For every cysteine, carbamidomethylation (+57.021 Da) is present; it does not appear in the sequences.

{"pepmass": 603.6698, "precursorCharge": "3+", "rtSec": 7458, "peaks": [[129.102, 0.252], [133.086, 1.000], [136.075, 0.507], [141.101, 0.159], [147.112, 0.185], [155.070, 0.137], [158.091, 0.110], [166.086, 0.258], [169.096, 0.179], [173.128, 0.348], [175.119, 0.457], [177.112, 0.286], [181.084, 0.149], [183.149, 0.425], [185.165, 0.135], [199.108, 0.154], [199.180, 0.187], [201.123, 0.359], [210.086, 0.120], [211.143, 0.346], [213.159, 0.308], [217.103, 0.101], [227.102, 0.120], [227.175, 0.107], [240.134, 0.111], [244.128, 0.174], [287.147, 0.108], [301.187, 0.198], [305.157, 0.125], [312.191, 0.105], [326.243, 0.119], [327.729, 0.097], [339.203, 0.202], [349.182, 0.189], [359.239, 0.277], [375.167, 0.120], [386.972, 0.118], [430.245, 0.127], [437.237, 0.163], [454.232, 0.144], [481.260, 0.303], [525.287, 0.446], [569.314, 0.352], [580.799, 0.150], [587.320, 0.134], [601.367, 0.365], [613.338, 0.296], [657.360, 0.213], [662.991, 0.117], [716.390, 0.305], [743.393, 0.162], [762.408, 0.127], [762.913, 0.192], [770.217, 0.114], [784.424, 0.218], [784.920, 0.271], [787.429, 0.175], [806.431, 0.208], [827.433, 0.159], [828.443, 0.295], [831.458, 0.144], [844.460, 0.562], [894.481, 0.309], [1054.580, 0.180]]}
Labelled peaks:
175.119  y1 +R
359.239  y3 +AL
601.367  y5 +LE
301.187  y5^2
716.390  y6 +D
844.460  y7 +Q
1054.580  y9 +PI
201.123  b2 +LS
587.320  b6
158.091  y1-17
827.433  y7-17
240.134  b3-18
339.203  b4-18
569.314  b6-18
173.128  a2
244.128  SGV internal
375.167  SGVM internal
454.232  PIQD internal
Match: LSGVMVPAPIQDLEALR
Estimated confidence: 0.99
Mods: none
Monoisotopic mass: 1807.9866 Da
Mass error: +0.5 ppm
Bond coverage: 8 of 16
Source protein: Ataxin-10 (ATXN10, Q9UBB4)
Taxon: Homo sapiens
Precursor neutral mass: 1807.988 Da

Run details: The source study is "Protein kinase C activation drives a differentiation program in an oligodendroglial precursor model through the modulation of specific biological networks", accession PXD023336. The sample was prepared from Homo sapiens. Conditions of this sample: strain: MO3.13 oligodendroglial cell line; material: cells; treatment: untreated control; medium: DMEM high glucose with 10% FBS. The proteins underwent trypsin digestion. Data were collected with HCD fragmentation on Q Exactive.